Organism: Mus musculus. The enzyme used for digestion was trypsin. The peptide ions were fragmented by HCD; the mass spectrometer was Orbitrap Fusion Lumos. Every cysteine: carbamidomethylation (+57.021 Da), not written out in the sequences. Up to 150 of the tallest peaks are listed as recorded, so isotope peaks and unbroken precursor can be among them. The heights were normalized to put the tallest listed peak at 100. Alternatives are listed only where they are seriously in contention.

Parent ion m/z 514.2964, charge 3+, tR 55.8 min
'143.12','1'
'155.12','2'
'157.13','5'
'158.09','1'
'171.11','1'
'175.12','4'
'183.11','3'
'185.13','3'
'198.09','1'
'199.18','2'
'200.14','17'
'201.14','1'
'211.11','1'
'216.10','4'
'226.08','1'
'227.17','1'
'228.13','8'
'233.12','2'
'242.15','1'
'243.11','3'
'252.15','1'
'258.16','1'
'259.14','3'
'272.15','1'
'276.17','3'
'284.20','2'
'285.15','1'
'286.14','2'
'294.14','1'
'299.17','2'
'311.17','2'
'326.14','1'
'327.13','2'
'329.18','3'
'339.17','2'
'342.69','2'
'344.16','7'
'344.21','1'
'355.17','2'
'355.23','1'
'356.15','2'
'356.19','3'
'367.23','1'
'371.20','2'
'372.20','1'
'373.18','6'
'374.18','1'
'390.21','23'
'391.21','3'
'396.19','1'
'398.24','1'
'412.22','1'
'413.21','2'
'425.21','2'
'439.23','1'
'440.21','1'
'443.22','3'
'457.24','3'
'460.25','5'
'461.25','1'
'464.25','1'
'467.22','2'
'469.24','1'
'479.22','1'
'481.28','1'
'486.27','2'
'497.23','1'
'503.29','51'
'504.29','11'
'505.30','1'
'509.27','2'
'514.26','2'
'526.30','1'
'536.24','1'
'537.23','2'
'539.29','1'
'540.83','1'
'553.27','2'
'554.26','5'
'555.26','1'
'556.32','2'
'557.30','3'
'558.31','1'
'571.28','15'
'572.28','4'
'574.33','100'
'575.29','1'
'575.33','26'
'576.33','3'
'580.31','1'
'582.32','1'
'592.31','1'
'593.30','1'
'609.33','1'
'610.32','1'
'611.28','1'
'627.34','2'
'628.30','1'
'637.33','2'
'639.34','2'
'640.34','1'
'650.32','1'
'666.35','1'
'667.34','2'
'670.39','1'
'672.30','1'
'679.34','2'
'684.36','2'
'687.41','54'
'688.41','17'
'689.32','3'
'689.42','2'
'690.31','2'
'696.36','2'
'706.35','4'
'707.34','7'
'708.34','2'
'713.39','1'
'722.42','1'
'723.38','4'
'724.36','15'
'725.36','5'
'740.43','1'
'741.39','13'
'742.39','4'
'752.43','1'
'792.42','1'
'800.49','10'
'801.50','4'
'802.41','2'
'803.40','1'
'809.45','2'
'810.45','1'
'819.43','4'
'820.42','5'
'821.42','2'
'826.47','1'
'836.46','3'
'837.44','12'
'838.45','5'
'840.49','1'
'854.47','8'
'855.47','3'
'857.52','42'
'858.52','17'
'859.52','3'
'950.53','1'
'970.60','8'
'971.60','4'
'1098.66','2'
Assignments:
143.12,int LG-CO
157.13,int LA-CO
158.09,y1-NH3
171.11,int LG
175.12,y1
185.13,int LA
198.09,int TN-H2O
199.18,int LL-CO
200.14,a2
201.14,a2 iso1
211.11,b2-NH3
216.10,int TN
227.17,int LL
228.13,b2
242.15,int QL
243.11,int NQ
252.15,y4^2
258.16,y2-H2O
259.14,y2-NH3
276.17,y2
284.20,int LGL
299.17,int QLG
311.17,b3-H2O
326.14,int TNQ-H2O
329.18,b3
344.16,int TNQ
344.21,y6^2
355.23,int GLLA
356.19,int NQL
372.20,y3-H2O
373.18,y3-NH3
374.18,y3-NH3 iso1
390.21,y3
391.21,y3 iso1
413.21,int NQLG
425.21,b4-H2O
443.22,b4
457.24,int LTNQ
486.27,y4-NH3
503.29,y4
504.29,y4 iso1
505.30,y4 iso2
540.83,y10-H2O^2
553.27,b5-H2O
554.26,b5-NH3
555.26,b5-NH3 iso1
556.32,y5-H2O
557.30,y5-NH3
558.31,y5-NH3 iso1
571.28,b5
572.28,b5 iso1
574.33,y5
575.33,y5 iso1
576.33,y5 iso2
666.35,b6-H2O
667.34,b6-NH3
670.39,y6-NH3
684.36,b6
687.41,y6
688.41,y6 iso1
689.42,y6 iso2
713.39,a7
723.38,b7-H2O
724.36,b7-NH3
725.36,b7-NH3 iso1
741.39,b7
742.39,b7 iso1
800.49,y7
801.50,y7 iso1
826.47,a8
836.46,b8-H2O
837.44,b8-NH3
838.45,b8-NH3 iso1
840.49,y8-NH3
854.47,b8
855.47,b8 iso1
857.52,y8
858.52,y8 iso1
859.52,y8 iso2
950.53,b9-NH3
970.60,y9
971.60,y9 iso1
1098.66,y10
Proposed sequence: NLTNQLGLLAINTR
Conf.: 99%
Modifications: none; Elemental formula: C66H117N21O21; Monoisotopic mass: 1539.8733 Da; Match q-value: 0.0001; Protein match: Myeloperoxidase (Mpo, P11247); Protein positions: 329-342; Species: Mus musculus; Stretches of unproven order: N1-L2